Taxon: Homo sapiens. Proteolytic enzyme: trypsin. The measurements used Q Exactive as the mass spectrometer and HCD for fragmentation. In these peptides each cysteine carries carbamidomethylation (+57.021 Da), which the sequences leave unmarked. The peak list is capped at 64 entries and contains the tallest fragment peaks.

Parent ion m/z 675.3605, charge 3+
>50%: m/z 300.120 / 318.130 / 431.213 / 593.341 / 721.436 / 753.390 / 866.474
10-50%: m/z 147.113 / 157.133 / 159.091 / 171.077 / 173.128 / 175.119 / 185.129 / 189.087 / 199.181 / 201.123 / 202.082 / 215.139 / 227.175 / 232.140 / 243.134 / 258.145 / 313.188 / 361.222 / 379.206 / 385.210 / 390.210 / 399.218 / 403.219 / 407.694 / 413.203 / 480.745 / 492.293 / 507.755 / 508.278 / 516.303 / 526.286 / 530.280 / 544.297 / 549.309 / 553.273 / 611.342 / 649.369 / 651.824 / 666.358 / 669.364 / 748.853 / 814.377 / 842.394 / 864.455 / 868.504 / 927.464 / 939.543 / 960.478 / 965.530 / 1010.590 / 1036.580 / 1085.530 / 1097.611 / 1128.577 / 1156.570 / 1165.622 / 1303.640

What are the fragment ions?
175.119 y1
232.140 y2
379.206 y3
492.293 y4
593.341 y5
721.436 y6
361.222 y6++
868.504 y7
939.543 y8
1097.611 y10
549.309 y10++
202.082 b2
814.377 b7
407.694 b7++
927.464 b8
507.755 b9++
1085.530 b10
1156.570 b11
1303.640 b12
1128.577 a11
669.364 precursor-H2O+++

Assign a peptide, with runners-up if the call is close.
1. SNAQRQEISAAFKTLFGR | 0.99

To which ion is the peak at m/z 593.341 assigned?
m/z 593.341 corresponds to y5, i.e. the last 5 residues (TLFGR), charge 1+.